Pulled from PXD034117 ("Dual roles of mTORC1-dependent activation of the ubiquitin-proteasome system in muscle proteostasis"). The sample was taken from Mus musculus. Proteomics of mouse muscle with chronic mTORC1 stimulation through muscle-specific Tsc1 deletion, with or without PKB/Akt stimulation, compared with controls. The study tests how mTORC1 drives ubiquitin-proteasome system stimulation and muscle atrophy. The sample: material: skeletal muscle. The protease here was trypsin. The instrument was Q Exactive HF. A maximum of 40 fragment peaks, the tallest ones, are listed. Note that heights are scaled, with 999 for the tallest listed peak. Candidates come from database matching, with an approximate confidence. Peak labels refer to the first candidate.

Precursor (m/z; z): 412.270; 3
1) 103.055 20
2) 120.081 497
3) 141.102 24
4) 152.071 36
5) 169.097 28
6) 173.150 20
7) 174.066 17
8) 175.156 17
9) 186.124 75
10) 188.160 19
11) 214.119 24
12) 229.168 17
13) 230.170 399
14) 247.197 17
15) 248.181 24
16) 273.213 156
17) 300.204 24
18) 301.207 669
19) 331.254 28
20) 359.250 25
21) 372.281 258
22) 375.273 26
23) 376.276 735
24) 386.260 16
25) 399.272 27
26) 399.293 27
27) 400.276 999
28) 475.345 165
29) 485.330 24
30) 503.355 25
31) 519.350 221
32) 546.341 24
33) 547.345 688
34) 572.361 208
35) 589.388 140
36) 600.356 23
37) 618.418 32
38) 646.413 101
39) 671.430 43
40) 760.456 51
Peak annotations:
376.276 → y1
475.345 → y2
589.388 → y3
301.207 → b1
400.276 → b2
547.345 → b3
646.413 → b4
760.456 → b5
359.250 → y1-NH3
572.361 → y3-NH3
671.430 → y4-NH3
273.213 → a1
372.281 → a2
519.350 → a3
618.418 → a4
186.124 → int(VN-CO)
214.119 → int(VN)
120.081 → Imm-F
230.170 → tag ion
Candidates:
* [TMT6plex]-AVFVNVK[TMT6plex]: 99%
Modifications: a TMT 6/10/11-plex tag on the N-terminus and a TMT 6/10/11-plex tag on K7 | Elemental formula: C53[13C]8H101N11[15N]2O13 | Monoisotopic mass: 1233.7851 Da | Share of listed intensity explained: 92% | Bonds covered: 6 of 6 | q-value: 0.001 | Observed mass: 1233.788 Da | Residues whose order the peaks leave open: none